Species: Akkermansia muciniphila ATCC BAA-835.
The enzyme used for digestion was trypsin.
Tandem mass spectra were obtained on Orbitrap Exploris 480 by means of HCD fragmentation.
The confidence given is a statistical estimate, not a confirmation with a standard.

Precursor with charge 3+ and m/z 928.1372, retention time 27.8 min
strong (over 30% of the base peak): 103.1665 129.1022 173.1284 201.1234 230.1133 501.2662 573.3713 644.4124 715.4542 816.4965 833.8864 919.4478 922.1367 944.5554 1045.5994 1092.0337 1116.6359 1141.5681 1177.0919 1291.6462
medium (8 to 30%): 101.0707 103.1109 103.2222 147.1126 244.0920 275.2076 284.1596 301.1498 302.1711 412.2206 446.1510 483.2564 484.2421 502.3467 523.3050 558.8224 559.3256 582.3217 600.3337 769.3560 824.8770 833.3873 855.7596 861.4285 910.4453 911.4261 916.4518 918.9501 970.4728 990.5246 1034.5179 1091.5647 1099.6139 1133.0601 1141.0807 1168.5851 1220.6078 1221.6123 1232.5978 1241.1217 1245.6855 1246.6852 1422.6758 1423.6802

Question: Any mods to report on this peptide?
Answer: Yes: deamidation on N14.

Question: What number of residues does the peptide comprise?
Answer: 26 residues.

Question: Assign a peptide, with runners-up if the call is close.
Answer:
1. SLTQAVDKFTESDN[+0.9840]EATQTAAANLKK - probable, 85%

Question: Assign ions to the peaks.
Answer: 147.1126 y1; 275.2076 y2; 573.3713 y5; 644.4124 y6; 715.4542 y7; 816.4965 y8; 944.5554 y9; 1045.5994 y10; 523.3050 y10 2+; 1116.6359 y11; 558.8224 y11 2+; 1245.6855 y12; 970.4728 y18 2+; 1034.5179 y19 2+; 1092.0337 y20 2+; 1141.5681 y21 2+; 1177.0919 y22 2+; 1241.1217 y23 2+; 1291.6462 y24 2+; 861.4285 y24 3+; 201.1234 b2; 302.1711 b3; 501.2662 b5; 600.3337 b6; 990.5246 b9; 1091.5647 b10; 1220.6078 b11; 1422.6758 b13; 769.3560 b14 2+; 833.8864 b15 2+; 129.1022 y1-H2O; 1099.6139 y11-NH3; 1133.0601 y21-NH3 2+; 1168.5851 y22-NH3 2+; 1232.5978 y23-NH3 2+; 284.1596 b3-H2O; 412.2206 b4-H2O; 483.2564 b5-H2O; 484.2421 b5-NH3; 582.3217 b6-H2O; 824.8770 b15-H2O 2+; 173.1284 a2; 922.1367 parent-H2O 3+; 230.1133 TQ internal; 301.1498 TQA internal; 101.0707 imm(Q); 559.3256 y11 2+ M+1; 1221.6123 b11 M+1; 1246.6852 y12 M+1; 1423.6802 b13 M+1